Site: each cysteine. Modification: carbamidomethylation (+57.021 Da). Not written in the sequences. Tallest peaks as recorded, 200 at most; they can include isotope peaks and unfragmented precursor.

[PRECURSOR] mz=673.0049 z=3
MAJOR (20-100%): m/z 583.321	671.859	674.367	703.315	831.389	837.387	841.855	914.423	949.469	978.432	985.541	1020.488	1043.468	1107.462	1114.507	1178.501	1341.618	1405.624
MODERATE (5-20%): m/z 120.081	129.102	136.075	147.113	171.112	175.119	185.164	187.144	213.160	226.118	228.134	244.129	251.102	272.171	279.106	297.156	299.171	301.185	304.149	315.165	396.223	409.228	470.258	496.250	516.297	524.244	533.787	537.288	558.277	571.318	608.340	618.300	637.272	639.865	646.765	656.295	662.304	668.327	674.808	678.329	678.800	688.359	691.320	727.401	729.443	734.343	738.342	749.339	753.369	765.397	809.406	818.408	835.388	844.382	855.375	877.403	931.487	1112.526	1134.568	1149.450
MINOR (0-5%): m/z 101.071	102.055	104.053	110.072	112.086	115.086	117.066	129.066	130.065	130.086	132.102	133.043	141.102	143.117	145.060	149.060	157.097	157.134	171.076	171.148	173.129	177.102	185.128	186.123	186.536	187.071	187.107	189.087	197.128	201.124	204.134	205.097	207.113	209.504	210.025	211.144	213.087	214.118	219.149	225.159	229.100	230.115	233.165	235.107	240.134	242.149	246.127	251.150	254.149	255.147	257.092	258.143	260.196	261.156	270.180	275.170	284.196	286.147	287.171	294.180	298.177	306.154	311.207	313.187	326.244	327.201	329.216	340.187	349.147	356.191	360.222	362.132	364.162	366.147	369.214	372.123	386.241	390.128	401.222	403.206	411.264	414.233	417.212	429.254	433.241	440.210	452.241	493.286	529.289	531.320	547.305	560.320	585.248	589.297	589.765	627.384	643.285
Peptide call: GSVAVVVGGIAEM(+15.99)YMQHPR (firm)
PTMs: oxidation on M13; Formula: C87H141N25O26S2; Theoretical neutral mass: 2015.9921 Da; Precursor error: +0.4 ppm; Backbone bonds with an ion: 15 of 18; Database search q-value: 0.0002; Protein match: Acyltransferase (PPAR00522_LOCUS7113, A0A7S0YBA9); Observed mass: 2015.993 Da; Order not shown by the fragments: G1-S2, G9-I10
Assigned peaks:
* 175.119 = y1 +R
* 272.171 = y2 +P
* 409.228 = y3 +H
* 537.288 = y4 +Q
* 668.327 = y5 +M
* 831.389 = y6 +Y
* 978.432 = y7 +M(+15.99)
* 1107.462 = y8 +E
* 1178.501 = y9 +A
* 589.765 = y9(2+)
* 674.808 = y11(2+) +GI
* 1405.624 = y12 +G
* 703.315 = y12(2+)
* 145.060 = b2 +GS
* 244.129 = b3 +V
* 315.165 = b4 +A
* 414.233 = b5 +V
* 255.147 = y2-17
* 914.423 = y7-64
* 1043.468 = y8-64
* 1114.507 = y9-64
* 226.118 = b3-18
* 297.156 = b4-18
* 396.223 = b5-18
* 117.066 = a2
* 287.171 = a4
* 386.241 = a5
* 214.118 = int(VGG)
* 228.134 = int(GGI)
* 240.134 = int(SVA-18)
* 242.149 = int(GIA)
* 258.143 = int(SVA)
* 270.180 = int(VAV)
* 299.171 = int(GGIA)
* 313.187 = int(VVGG)
* 327.201 = int(VGGI)
* 101.071 = immonium Q
* 102.055 = immonium E
* 104.053 = immonium M
* 110.072 = immonium H
* 112.086 = immonium R-17
* 136.075 = immonium Y

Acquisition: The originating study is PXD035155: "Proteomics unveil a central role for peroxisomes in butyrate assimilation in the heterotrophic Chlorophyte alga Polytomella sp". Sampled organism(s): Polytomella sp. SAG 198.80. Sample conditions: strain: SAG 198.80; material: cells; medium: HBP medium with butyrate (1 gC/L); time: exponential growth phase. Cleaved with trypsin. Measured on Q Exactive HF.